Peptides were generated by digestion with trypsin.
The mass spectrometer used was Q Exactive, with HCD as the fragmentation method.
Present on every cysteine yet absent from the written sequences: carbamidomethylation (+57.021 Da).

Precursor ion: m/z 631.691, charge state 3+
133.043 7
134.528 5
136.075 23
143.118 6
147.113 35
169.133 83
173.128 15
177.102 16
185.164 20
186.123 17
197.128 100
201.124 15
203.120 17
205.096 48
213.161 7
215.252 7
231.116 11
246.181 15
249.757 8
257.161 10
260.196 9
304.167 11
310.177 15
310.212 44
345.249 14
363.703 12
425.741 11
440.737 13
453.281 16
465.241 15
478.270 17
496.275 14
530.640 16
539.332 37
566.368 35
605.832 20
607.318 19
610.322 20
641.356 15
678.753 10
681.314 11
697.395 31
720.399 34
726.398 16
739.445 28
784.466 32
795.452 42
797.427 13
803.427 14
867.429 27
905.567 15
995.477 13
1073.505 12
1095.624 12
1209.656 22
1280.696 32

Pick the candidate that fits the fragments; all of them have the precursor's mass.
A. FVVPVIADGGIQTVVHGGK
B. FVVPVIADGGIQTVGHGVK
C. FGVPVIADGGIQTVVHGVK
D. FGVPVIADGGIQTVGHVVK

Pick D, FGVPVIADGGIQTVGHVVK. A count of matched b and y ions gives 2 for A, 3 for B, 10 for C and 12 for D.

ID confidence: 0.99
Interpreted peaks:
  205.096 b2
  310.212 int(PVI)
  795.452 y16++
  539.332 y5
  147.113 y1
  1280.696 y13
  697.395 y14++
  739.445 y7
  1209.656 y12
  530.640 y16+++
  177.102 a2
  246.181 y2
  173.128 y3++
  345.249 y3
  496.275 int(PVIAD)
  304.167 b3
  425.741 y8-NH3++
Likely co-fragmented peptide: AGKPVICATQM[Oxidation]LESMIK (3+), giving b3 257.161, y2 260.196, b5 453.281, y4 478.270, b6 566.368, y6 720.399, b7 726.398, y7 867.429